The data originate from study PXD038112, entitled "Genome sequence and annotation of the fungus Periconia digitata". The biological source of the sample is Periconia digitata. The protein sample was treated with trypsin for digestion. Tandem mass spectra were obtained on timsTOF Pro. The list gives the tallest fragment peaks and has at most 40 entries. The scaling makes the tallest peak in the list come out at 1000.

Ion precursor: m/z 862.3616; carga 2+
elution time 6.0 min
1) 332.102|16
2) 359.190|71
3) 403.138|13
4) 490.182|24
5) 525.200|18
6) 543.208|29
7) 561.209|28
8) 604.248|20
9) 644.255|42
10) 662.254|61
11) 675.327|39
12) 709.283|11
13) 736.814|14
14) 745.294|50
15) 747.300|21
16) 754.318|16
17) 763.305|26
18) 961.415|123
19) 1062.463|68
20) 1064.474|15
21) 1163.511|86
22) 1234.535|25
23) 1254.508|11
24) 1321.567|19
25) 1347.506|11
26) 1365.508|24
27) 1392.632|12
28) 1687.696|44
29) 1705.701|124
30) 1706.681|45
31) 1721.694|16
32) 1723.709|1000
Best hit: SEDASATTGNDSTQPDK
Certainty: 99%
Modifications: none; Molecular formula: C66H106N20O34; Calculated monoisotopic mass: 1722.7180 Da; Precursor error: -5.4 ppm; Cleavages seen: 9 of 16; Organism: Periconia digitata; Measured neutral mass: 1722.709 Da; Residues whose order the peaks leave open: S1-E2, G9-D11, S12-Q14, P15-K17
Fragment assignments: 1723.709 (parent); 961.415 (y9); 1163.511 (y11); 359.190 (y3); 1062.463 (y10); 662.254 (b7); 745.294 (b8-H2O); 644.255 (b7-H2O); 675.327 (y6); 543.208 (b6-H2O); 561.209 (b6); 763.305 (b8); 1234.535 (y12); 490.182 (b5); 1365.508 (b14); 1321.567 (y13); 332.102 (b3); 754.318 (y15 2+); 403.138 (b4); 1392.632 (y14); 1347.506 (b14-H2O)